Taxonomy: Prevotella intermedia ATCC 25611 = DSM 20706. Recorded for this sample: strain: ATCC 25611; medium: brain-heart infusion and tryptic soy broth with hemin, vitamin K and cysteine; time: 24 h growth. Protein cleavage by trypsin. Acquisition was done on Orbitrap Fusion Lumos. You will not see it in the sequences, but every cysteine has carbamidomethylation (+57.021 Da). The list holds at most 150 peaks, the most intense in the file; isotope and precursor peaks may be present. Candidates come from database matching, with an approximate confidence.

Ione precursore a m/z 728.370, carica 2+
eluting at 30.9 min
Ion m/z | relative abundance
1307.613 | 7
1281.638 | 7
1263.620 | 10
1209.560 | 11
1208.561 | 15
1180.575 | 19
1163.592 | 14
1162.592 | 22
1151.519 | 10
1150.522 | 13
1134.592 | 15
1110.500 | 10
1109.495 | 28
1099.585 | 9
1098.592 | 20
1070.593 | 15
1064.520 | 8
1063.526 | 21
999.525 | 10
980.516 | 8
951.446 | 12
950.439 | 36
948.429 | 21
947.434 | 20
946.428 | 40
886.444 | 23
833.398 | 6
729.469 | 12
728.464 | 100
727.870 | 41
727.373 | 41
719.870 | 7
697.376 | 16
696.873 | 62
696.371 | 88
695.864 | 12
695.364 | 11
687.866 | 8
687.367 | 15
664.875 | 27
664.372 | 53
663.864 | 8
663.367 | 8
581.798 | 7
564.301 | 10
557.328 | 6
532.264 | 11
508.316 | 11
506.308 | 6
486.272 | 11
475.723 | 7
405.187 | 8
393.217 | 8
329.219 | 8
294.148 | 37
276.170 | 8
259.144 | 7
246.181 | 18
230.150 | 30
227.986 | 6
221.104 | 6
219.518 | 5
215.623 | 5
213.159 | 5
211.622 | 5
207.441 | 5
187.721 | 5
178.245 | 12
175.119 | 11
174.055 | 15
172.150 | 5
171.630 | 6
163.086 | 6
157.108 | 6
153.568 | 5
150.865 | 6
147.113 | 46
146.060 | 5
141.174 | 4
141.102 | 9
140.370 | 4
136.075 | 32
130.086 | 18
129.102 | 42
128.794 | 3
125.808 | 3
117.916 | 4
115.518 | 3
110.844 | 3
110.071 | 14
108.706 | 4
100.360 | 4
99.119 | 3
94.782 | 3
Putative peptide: RPGLM(ox)YTDLVM(ox)K
Probability correct: 0.90
Molecular formula: C63H106N16O19S2
Explained intensity: 41%
Measured neutral mass: 1454.725 Da
Stretches of unproven order: R1-D8
Annotated peaks:
- y1, 147.113
- y2, 294.148
- y3, 393.217
- b8, 950.439
- b8(2+), 475.723
- b9, 1063.526
- b9(2+), 532.264
- b10, 1162.592
- b10(2+), 581.798
- y1-H2O, 129.102
- y1-NH3, 130.086
- y2-CH4SO, 230.150
- y3-CH4SO, 329.219
- y5-CH4SO, 557.328
- b8-CH4SO, 886.444
- b9-CH4SO, 999.525
- b10-CH4SO, 1098.592
- a10, 1134.592
- parent-CH4SO(2+), 696.371
- Y immonium, 136.075
- parent-CH4SO(2+) M+1, 696.873
- parent-CH4SO(2+) M+2, 697.376
- b8 M+1, 951.446
- b10 M+1, 1163.592
Probably co-isolated: IRDVMTDDYVVK (2+, m/z 727.37): y2 246.181, y4 508.316, b8 946.428, b9 1109.495, b10 1208.561